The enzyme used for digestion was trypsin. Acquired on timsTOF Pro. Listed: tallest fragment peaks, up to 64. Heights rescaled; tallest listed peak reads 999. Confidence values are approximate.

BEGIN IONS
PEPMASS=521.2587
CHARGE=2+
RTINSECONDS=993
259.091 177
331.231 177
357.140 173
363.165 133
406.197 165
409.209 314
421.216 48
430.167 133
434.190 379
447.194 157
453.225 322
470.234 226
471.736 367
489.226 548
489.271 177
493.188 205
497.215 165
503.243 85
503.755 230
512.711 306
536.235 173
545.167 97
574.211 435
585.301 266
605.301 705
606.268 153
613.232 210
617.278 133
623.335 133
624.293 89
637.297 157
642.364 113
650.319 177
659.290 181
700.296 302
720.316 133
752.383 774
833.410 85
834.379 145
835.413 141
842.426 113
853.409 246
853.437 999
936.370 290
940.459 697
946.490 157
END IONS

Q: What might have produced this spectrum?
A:
1) TSTEEYIAK: confident, 99%

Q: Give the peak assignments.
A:
y7: 853.44
y6: 752.38
y8: 940.46
y3: 331.23
EYI internal: 406.20
y7-H2O: 835.41
y5: 623.34

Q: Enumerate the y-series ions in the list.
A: y3, y5, y6, y7 and y8.